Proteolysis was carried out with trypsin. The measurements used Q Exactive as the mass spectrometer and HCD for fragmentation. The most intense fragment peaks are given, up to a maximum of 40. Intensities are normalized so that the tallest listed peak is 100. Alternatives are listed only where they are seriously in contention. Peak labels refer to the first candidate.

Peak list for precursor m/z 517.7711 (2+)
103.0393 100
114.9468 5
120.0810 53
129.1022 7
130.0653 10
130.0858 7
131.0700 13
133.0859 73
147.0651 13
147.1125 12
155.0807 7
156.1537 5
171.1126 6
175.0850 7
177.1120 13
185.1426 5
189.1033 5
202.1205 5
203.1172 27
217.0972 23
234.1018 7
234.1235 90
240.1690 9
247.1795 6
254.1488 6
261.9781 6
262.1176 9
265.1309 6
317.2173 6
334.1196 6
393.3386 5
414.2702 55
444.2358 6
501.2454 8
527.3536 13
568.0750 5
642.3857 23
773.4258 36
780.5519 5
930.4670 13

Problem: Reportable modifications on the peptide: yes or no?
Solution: No, nothing to report.

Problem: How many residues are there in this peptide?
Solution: Residue count: 9.

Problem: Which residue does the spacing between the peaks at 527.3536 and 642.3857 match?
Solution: The gap is 115.0321, which matches aspartate (D), residue mass 115.0269.

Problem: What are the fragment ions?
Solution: 120.0810: imm. F, 129.1022: y1-H2O, 130.0858: y1-NH3, 147.1125: y1, 155.0807: int(PG), 171.1126: int(GI), 234.1235: a2, 262.1176: b2, 317.2173: y3, 414.2702: y4, 527.3536: y5, 642.3857: y6, 773.4258: y7

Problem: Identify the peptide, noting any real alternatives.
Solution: NFMDLPGIK (prob. 99%)

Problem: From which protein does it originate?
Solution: Ribulose bisphosphate carboxylase/oxygenase activase, chloroplastic (LOC112290569, A9RES5), residues 147 to 155.

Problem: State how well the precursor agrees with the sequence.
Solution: Against the calculated m/z of 517.7706, the error is +1.0 ppm.

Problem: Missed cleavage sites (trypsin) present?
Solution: There are none.

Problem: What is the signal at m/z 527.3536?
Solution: It is y5 at m/z 527.3536: the last 5 residues (LPGIK), charge 1+.